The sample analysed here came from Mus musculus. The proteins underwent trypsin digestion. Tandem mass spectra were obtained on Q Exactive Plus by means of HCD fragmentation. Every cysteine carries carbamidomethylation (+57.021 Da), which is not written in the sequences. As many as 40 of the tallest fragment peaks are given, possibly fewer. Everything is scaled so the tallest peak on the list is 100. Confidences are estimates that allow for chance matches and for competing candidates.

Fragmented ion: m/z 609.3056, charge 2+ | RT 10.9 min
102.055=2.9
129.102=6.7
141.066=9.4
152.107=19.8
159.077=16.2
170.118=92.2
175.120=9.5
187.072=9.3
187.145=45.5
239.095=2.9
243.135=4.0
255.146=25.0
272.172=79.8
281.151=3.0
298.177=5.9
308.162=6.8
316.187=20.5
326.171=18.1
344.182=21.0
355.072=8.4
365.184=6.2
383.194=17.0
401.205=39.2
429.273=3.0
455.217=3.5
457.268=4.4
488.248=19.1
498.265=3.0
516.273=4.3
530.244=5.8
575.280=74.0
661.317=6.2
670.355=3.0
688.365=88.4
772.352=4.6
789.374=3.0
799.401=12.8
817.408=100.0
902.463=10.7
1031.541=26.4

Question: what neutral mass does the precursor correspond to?
1216.597 Da, the result of (m/z minus 1.00728) times 2.

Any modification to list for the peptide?
Yes. Modification(s): hydroxyisobutyrylation on K3.

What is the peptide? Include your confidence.
GEK[hydroxyisobutyryl]ELSSEPR, 90%

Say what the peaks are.
  175.120 y1 +R
  272.172 y2 +P
  488.248 y4 +SE
  575.280 y5 +S
  688.365 y6 +L
  1031.541 y8 +K[hydroxyisobutyryl]E
  516.273 y8(2+)
  187.072 b2 +GE
  401.205 b3 +K[hydroxyisobutyryl]
  530.244 b4 +E
  255.146 y2-NH3
  670.355 y6-H2O
  799.401 y7-H2O
  383.194 b3-H2O
  159.077 a2
  243.135 internal EL
  316.187 internal EK[hydroxyisobutyryl]-CO
  326.171 internal EK[hydroxyisobutyryl]-H2O
  344.182 internal EK[hydroxyisobutyryl]
  457.268 internal K[hydroxyisobutyryl]EL
  102.055 imm E